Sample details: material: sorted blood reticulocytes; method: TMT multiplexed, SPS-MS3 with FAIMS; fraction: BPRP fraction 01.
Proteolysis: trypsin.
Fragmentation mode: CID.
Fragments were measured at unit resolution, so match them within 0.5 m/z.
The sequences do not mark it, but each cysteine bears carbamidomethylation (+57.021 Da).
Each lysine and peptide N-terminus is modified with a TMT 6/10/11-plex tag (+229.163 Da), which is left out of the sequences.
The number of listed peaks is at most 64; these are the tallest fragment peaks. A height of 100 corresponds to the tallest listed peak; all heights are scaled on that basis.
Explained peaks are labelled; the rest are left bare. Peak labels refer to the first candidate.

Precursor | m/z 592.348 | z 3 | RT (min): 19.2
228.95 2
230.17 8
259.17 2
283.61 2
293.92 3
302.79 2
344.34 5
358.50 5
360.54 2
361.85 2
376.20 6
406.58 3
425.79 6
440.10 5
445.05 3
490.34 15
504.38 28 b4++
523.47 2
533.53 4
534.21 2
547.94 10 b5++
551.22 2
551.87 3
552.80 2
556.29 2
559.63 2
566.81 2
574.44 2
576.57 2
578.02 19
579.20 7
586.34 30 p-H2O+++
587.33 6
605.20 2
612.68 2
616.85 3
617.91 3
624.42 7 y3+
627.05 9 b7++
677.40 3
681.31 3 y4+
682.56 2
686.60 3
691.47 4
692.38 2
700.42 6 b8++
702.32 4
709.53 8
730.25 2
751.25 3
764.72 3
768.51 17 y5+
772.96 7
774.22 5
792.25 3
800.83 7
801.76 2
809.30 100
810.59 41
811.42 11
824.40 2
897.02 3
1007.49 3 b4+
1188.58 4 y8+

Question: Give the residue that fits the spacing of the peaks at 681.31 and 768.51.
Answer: The gap amounts to 87.20; the matching residue is serine (S) at residue mass 87.03.

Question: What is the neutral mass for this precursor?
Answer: 1774.022 Da, from (m/z − 1.00728) × 3.

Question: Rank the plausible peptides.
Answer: KQYESGTFK
Probability: 0.99

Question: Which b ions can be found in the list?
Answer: b4, b5, b7 and b8.